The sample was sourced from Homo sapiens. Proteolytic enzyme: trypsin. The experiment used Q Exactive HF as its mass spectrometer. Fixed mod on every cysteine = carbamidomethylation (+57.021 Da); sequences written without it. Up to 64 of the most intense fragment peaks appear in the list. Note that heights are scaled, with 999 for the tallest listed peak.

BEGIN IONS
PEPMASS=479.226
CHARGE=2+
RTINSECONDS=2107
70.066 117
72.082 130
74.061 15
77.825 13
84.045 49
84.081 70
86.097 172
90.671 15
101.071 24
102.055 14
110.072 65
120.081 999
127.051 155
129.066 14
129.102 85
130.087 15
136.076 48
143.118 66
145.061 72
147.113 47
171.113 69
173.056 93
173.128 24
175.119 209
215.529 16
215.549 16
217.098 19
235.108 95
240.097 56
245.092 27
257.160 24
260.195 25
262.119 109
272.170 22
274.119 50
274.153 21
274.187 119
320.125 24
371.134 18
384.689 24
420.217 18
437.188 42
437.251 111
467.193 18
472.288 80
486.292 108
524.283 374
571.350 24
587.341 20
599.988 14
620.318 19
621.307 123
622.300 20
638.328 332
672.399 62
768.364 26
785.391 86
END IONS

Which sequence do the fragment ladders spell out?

The precursor ion (m/z 479.226, charge 2+) has a neutral mass of 956.437 Da.

With water plus a proton (19.018) as the starting point, the y ladder from the C-terminus reads:
y1 175.119: +156.101 = R
y2 274.187: +99.068 = V
y3 437.251: +163.064 = Y
y4 524.283: +87.032 = S
y5 638.328: +114.045 = N
y6 785.391: +147.063 = F
Mass difference, last y ion to MH+: 172.05 = a gap, perhaps D + G

From a start of one proton (1.007), the b ions read from the N-terminal end:
b2 173.056: +172.049 = a gap, perhaps D + G
b3 320.125: +147.069 = F

These steps get as far as <gap 172.049>FNSYVR, leaving the gaps open.

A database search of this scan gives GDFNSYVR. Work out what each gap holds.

- GD: calculated 172.048, observed 172.049
Whole peptide: calculated 956.435 Da, measured 956.437.

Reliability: very high
Peak annotations: 120.081 F immonium; 524.283 y(4); 638.328 y(5); 175.119 y(1); 72.082 V immonium; 274.187 y(2); 437.251 y(3); 262.119 int(FN); 173.056 b(2); 785.391 y(6); 145.061 a(2); 136.076 Y immonium; 768.364 y(6)-NH3; 384.689 y(6)-NH3^2; 320.125 b(3); 257.160 y(2)-NH3; 620.318 y(5)-H2O